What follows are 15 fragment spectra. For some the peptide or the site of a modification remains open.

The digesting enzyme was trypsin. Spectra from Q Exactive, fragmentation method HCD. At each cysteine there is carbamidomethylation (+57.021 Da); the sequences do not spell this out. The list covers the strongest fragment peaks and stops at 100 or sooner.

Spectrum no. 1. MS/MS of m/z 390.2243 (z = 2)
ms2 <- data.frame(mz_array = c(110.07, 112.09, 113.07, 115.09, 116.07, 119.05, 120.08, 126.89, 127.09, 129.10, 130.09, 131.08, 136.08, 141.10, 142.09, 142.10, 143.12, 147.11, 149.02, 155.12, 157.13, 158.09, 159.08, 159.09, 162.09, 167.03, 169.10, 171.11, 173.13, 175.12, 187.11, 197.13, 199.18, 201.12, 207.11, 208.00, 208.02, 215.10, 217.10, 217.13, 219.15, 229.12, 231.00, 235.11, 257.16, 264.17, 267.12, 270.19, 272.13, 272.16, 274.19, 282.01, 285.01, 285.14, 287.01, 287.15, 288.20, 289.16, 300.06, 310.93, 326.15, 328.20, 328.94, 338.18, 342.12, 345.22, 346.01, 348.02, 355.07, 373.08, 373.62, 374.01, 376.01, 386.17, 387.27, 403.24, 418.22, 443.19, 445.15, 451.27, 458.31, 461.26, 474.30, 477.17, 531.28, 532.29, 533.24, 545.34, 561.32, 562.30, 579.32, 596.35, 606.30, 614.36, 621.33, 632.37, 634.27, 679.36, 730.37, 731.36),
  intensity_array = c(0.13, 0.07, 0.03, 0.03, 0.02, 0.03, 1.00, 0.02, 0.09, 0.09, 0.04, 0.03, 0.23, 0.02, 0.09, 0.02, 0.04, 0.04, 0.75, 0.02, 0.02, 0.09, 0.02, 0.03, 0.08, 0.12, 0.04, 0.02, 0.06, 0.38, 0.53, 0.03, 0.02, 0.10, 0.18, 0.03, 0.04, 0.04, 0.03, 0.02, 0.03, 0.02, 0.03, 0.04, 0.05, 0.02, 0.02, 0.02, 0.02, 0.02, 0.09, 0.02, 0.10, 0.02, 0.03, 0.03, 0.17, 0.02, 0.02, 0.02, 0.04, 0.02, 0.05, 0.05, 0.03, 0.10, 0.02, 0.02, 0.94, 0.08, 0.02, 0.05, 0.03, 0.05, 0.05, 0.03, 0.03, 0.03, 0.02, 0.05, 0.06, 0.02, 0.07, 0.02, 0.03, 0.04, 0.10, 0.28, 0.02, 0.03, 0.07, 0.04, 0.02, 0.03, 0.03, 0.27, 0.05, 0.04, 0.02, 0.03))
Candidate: FSSLAVR
How sure: 95%
Next best: -
Interpreted peaks:
175.12	y1
274.19	y2
345.22	y3
458.31	y4
545.34	y5
632.37	y6
235.11	b2
158.09	y1-NH3
257.16	y2-NH3
328.20	y3-NH3
264.17	y5-H2O(2+)
614.36	y6-H2O
217.10	b2-H2O
207.11	a2
112.09	imm(R-NH3)
120.08	imm(F)

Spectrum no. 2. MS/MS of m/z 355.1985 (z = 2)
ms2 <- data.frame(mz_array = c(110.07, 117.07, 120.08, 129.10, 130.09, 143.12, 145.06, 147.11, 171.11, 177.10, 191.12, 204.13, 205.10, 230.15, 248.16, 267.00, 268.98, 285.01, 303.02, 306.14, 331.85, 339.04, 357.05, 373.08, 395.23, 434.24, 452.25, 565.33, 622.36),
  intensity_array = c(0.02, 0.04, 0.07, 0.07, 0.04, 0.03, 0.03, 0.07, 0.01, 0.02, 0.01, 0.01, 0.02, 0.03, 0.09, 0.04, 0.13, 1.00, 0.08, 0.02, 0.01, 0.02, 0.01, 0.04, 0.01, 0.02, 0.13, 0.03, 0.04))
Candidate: SGLSFAK
How sure: 85%
Next best: -
Interpreted peaks:
147.11	y1
452.25	y4
565.33	y5
622.36	y6
145.06	b2
129.10	y1-H2O
130.09	y1-NH3
434.24	y4-H2O
117.07	a2
230.15	a3
306.14	internal SFA
120.08	imm(F)

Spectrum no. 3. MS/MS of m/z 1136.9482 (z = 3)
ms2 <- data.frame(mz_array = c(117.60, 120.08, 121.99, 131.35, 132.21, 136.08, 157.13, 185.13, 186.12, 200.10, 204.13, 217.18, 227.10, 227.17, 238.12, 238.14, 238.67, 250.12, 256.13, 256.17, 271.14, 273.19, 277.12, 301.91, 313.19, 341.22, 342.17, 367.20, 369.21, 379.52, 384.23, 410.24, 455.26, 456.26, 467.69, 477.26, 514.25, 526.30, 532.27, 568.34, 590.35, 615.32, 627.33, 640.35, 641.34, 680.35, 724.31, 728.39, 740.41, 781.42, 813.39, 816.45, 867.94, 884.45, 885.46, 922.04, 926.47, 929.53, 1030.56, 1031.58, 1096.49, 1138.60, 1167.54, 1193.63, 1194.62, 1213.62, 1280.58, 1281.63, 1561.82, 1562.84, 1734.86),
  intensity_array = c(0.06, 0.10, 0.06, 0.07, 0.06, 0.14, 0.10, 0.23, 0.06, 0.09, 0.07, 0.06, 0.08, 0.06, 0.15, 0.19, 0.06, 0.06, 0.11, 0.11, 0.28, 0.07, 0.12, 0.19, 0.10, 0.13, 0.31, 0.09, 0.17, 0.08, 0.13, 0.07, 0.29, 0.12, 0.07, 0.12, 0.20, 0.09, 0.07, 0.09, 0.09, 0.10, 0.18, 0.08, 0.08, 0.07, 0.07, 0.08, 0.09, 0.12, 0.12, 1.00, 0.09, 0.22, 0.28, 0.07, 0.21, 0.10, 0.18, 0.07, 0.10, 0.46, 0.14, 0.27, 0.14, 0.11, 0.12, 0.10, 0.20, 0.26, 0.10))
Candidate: IAAQAIASGEASGHLIEDIPTGIYTIPEISSVGK
How sure: 90%
Next best: -
Interpreted peaks:
204.13	y2
477.26	y5
590.35	y6
816.45	y8
929.53	y9
1030.56	y10
1193.63	y11
1561.82	y15
781.42	y15(2+)
185.13	b2
256.17	b3
384.23	b4
455.26	b5
568.34	b6
1734.86	b18
867.94	b18(2+)
456.26	y9-H2O(2+)
367.20	b4-NH3
680.35	b15-H2O(2+)
157.13	a2
238.12	internal PTG-H2O
256.13	internal PTG
271.14	internal AAQ
313.19	internal QAI
342.17	internal AAQA
369.21	internal IPTG
514.25	internal PEISS
532.27	internal PTGIY
136.08	imm(Y)
1562.84	y15 iso1

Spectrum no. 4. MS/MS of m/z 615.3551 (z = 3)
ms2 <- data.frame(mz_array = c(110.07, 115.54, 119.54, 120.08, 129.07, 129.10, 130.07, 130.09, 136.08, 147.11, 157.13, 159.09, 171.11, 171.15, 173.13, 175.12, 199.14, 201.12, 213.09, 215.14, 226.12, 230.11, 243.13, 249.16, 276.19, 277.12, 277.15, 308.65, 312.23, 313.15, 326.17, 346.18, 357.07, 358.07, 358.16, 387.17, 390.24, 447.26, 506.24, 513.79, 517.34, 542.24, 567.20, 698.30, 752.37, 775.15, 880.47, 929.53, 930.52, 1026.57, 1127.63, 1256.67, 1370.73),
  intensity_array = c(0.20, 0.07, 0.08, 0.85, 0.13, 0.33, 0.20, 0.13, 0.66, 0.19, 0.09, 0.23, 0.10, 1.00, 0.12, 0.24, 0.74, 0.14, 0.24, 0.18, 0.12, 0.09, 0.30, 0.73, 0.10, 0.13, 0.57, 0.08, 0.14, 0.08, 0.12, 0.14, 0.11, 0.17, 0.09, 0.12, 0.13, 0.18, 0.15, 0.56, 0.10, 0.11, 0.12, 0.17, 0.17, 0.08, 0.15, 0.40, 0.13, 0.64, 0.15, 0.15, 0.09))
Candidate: VVLYLETPPTVDELKK
How sure: 98%
Next best: -
Interpreted peaks:
147.11	y1
517.34	y4
929.53	y8
1026.57	y9
513.79	y9(2+)
1127.63	y10
1256.67	y11
199.14	b2
312.23	b3
129.10	y1-H2O
130.09	y1-NH3
171.15	a2
390.24	internal LYL
542.24	internal PTVDE
136.08	imm(Y)

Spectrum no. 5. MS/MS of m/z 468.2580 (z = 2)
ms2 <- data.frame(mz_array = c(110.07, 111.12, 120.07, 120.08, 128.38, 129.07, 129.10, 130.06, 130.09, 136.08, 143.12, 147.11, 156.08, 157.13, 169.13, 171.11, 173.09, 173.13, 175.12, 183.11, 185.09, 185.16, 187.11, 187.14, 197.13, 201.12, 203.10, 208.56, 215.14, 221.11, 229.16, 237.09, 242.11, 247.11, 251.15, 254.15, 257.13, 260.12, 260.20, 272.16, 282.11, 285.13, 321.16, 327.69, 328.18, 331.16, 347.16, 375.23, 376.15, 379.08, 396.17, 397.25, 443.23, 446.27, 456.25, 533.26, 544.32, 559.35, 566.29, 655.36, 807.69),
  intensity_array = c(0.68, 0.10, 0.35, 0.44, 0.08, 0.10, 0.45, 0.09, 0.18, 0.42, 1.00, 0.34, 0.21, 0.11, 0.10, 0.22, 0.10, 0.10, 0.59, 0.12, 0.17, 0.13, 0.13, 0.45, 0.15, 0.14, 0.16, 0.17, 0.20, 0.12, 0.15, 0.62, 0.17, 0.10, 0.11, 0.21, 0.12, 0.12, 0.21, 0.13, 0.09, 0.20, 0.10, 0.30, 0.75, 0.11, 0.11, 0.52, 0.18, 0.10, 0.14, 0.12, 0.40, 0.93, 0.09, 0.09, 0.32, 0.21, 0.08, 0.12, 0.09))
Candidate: no peptide assigned

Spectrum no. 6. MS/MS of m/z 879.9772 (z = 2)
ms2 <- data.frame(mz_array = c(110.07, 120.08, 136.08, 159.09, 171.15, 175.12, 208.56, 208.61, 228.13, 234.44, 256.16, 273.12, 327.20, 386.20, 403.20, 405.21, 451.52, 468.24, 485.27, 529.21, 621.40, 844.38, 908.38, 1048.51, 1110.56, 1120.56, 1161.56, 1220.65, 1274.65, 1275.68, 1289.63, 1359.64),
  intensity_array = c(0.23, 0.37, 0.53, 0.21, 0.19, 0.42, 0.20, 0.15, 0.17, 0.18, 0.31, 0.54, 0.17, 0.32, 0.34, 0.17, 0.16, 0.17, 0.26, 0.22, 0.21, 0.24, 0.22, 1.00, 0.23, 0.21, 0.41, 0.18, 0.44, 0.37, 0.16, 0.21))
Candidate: unidentified

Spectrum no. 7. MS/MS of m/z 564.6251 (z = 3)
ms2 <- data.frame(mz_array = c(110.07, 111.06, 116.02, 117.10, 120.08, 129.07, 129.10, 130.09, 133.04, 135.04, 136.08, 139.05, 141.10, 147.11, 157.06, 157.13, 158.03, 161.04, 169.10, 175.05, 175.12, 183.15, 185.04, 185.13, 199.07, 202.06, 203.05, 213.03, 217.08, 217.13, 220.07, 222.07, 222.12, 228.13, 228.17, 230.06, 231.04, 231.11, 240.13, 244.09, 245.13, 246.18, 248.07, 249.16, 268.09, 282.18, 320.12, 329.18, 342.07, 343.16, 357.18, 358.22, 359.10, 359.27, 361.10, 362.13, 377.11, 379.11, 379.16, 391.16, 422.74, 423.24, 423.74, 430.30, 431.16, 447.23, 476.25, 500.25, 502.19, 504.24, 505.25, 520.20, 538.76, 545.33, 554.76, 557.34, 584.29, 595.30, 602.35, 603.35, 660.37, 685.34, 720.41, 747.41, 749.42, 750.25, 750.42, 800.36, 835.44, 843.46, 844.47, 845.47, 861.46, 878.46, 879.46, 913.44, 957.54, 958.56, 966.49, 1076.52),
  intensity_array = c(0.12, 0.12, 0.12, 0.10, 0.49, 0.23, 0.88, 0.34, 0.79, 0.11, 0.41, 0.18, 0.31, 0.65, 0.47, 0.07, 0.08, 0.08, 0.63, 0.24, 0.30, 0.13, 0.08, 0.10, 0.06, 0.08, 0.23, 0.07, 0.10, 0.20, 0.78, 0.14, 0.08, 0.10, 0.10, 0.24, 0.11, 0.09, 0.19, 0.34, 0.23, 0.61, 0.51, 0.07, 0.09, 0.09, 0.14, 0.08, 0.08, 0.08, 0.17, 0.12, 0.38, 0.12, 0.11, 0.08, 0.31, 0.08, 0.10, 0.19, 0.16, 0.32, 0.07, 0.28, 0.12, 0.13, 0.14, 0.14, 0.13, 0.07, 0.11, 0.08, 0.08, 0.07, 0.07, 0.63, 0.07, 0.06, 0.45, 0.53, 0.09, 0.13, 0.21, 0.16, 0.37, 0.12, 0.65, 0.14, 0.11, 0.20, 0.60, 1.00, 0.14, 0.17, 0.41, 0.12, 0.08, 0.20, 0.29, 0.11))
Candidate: not identified

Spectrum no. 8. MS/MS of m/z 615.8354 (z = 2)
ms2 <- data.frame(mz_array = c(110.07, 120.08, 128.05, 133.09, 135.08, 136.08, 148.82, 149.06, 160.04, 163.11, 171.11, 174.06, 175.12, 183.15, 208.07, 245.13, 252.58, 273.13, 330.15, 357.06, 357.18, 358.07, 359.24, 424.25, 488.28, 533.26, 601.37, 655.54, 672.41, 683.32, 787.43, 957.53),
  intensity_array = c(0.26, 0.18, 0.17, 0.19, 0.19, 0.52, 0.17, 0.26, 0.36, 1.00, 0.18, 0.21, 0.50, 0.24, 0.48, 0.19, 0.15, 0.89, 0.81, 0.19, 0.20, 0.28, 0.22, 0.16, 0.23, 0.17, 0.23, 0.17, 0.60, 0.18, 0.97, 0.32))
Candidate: unknown

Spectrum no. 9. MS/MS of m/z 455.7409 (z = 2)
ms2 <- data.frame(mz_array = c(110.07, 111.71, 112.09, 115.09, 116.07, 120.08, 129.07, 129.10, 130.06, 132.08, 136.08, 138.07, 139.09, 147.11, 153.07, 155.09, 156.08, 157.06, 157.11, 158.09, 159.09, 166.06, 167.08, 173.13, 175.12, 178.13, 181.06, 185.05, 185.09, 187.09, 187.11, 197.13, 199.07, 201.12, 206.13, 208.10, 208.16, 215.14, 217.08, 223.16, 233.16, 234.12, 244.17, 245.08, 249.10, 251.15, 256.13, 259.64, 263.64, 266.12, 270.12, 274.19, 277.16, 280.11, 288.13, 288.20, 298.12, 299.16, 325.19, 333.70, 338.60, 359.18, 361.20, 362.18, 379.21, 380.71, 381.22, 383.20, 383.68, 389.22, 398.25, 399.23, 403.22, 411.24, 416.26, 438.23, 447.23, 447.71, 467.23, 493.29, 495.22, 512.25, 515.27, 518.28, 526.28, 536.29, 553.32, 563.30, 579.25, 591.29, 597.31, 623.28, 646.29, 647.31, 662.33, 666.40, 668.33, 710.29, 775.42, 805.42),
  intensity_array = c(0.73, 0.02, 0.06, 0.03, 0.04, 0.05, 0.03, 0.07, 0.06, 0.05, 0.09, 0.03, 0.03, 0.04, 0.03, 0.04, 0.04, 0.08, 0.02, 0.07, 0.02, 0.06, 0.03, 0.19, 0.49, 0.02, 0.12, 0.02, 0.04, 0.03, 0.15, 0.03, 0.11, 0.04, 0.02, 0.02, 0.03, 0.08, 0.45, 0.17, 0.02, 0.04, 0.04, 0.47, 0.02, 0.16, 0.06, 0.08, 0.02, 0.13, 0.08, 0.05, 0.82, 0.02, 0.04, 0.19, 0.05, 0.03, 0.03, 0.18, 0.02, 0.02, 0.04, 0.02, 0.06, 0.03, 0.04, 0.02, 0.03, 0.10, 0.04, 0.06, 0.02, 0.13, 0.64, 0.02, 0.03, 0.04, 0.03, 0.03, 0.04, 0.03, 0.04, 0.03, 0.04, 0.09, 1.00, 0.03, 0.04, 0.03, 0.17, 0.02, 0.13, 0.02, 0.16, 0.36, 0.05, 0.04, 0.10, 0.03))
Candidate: DEIHQLR
How sure: 80%
Next best: -
Interpreted peaks:
175.12	y1
288.20	y2
416.26	y3
553.32	y4
277.16	y4(2+)
666.40	y5
333.70	y5(2+)
245.08	b2
495.22	b4
623.28	b5
157.11	y1-H2O
158.09	y1-NH3
398.25	y3-H2O
399.23	y3-NH3
536.29	y4-NH3
325.19	y5-NH3(2+)
389.22	y6-H2O(2+)
217.08	a2
467.23	a4
447.23	precursor-NH3(2+)
223.16	internal IH-CO
251.15	internal IH
266.12	internal HQ
379.21	internal IHQ
110.07	imm(H)
112.09	imm(R-NH3)

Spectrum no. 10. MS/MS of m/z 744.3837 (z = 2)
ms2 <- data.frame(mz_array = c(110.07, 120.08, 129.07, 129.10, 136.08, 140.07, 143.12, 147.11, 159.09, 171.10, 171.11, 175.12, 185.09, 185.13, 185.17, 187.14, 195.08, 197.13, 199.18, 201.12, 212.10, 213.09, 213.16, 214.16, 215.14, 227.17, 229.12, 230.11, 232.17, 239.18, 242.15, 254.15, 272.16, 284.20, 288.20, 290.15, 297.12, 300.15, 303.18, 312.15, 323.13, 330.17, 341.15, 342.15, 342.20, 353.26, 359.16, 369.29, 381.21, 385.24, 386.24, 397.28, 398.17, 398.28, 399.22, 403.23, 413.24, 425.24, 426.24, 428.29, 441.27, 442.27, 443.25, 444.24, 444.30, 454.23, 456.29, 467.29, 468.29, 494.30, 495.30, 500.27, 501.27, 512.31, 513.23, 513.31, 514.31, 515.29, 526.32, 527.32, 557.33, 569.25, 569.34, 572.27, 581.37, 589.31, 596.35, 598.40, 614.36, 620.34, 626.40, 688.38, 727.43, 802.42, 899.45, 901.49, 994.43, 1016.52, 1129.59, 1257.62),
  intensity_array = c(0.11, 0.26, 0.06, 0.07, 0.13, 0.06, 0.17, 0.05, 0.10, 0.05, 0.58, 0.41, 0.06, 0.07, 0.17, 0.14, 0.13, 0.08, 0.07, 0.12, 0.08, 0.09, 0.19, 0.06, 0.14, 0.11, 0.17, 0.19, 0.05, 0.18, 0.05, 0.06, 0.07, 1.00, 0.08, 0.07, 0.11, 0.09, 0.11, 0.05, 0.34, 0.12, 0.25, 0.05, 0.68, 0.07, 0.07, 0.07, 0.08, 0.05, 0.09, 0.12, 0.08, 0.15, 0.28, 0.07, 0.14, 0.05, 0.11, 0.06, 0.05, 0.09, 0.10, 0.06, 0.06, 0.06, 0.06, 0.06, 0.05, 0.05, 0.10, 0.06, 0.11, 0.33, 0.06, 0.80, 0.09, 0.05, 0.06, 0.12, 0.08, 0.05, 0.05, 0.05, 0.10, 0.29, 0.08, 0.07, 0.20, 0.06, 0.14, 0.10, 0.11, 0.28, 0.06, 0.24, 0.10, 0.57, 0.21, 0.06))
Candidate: ETQIDVNVWLDR
How sure: 90%
Next best: -
Interpreted peaks:
175.12	y1
290.15	y2
403.23	y3
589.31	y4
688.38	y5
802.42	y6
901.49	y7
1016.52	y8
1129.59	y9
359.16	b3
899.45	b8
213.09	b2-H2O
341.15	b3-H2O
454.23	b4-H2O
569.25	b5-H2O
159.09	imm(W)

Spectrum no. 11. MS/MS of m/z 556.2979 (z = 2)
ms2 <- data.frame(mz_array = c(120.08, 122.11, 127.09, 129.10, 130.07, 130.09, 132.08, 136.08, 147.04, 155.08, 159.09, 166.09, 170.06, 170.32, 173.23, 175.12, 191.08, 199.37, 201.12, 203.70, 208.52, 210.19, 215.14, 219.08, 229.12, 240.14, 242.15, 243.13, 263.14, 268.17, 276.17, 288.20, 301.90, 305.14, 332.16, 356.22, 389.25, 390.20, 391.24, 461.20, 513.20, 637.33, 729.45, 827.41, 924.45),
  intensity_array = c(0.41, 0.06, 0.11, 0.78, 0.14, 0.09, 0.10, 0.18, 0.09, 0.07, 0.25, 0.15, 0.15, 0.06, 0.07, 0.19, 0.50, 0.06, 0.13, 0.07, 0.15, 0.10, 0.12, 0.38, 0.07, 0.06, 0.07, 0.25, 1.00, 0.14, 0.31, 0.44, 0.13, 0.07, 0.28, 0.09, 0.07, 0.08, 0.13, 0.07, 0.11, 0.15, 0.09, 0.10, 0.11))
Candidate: unidentified

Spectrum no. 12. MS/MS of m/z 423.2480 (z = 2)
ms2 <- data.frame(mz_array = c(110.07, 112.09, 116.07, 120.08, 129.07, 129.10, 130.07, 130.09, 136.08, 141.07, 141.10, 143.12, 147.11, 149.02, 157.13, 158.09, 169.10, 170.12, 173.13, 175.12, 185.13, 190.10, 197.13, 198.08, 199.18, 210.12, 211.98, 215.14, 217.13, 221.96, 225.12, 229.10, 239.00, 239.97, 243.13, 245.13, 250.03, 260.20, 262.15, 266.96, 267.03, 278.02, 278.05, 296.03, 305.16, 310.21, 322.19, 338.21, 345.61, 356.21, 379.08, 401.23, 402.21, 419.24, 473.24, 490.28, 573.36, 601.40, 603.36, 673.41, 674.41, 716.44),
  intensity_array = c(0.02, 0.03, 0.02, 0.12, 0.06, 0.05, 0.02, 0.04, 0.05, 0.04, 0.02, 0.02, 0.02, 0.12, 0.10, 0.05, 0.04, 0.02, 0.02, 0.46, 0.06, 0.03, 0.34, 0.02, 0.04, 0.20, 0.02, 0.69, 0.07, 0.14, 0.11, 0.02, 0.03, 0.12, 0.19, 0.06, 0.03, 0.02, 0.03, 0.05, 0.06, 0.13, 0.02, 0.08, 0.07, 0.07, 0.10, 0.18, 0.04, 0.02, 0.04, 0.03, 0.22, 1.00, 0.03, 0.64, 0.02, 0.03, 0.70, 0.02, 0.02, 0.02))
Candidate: ELLAPFR
How sure: 95%
Next best: -
Interpreted peaks:
175.12	y1
322.19	y2
419.24	y3
490.28	y4
603.36	y5
716.44	y6
243.13	b2
356.21	b3
158.09	y1-NH3
305.16	y2-NH3
401.23	y3-H2O
402.21	y3-NH3
225.12	b2-H2O
338.21	b3-H2O
215.14	a2
141.10	internal AP-CO
157.13	internal LA-CO
169.10	internal AP
185.13	internal LA
217.13	internal PF-CO
245.13	internal PF
112.09	imm(R-NH3)
120.08	imm(F)

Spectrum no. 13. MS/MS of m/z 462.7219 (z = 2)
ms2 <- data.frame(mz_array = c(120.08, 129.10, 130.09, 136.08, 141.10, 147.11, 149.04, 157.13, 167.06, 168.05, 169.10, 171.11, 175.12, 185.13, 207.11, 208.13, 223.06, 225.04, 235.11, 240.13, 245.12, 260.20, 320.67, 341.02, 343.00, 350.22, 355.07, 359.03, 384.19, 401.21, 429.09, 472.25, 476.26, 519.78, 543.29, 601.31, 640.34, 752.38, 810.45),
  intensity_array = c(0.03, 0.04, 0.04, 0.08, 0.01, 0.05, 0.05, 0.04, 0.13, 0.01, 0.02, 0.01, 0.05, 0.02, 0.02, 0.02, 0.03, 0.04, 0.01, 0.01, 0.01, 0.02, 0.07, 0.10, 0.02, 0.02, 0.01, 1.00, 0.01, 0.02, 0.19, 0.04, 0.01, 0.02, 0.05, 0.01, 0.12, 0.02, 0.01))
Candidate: none found

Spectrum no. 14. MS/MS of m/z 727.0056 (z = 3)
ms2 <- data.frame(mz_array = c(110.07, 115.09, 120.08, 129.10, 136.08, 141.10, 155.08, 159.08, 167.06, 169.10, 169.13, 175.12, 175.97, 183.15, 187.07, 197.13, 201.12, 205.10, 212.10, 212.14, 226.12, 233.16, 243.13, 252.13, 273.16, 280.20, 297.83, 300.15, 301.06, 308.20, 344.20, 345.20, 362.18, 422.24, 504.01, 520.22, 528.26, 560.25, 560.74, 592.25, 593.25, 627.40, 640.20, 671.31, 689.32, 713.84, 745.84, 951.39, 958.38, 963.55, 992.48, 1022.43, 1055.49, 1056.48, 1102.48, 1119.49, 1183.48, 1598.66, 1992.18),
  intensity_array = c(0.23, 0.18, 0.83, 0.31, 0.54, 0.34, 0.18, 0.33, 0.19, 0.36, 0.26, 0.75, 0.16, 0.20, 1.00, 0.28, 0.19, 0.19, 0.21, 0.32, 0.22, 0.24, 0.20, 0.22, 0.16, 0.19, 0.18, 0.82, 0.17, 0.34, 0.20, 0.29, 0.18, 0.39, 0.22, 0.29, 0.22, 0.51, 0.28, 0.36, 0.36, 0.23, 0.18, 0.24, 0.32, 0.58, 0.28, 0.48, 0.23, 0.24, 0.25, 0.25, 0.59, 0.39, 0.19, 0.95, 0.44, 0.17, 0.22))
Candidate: no reliable match

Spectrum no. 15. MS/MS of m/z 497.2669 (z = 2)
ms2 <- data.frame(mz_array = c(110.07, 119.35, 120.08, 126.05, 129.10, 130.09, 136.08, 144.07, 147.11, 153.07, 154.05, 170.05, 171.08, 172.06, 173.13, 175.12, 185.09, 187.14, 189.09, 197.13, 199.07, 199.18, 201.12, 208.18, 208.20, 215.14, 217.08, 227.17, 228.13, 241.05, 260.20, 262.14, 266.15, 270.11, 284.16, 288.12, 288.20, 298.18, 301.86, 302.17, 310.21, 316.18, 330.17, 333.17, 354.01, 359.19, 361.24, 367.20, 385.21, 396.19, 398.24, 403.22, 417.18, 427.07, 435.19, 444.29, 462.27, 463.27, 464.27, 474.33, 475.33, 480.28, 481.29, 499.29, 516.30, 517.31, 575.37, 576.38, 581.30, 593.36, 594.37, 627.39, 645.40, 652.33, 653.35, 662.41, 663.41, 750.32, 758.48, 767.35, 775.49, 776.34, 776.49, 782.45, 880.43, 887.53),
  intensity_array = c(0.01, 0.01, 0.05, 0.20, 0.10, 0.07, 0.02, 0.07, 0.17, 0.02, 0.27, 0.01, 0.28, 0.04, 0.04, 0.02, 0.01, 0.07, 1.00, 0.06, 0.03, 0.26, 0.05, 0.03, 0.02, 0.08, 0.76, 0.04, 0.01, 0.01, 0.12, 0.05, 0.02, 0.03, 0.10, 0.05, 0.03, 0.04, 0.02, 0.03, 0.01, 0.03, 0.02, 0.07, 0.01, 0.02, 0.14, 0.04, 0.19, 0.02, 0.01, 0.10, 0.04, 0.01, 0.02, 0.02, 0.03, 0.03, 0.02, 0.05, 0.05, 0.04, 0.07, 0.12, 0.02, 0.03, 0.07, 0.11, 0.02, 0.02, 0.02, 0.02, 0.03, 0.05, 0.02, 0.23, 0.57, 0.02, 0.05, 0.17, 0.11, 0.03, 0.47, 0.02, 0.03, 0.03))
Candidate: LIDATFADK
How sure: 90%
Next best: -
Interpreted peaks:
147.11	y1
262.14	y2
333.17	y3
581.30	y5
652.33	y6
767.35	y7
880.43	y8
227.17	b2
129.10	y1-H2O
130.09	y1-NH3
750.32	y7-NH3
199.18	a2
120.08	imm(F)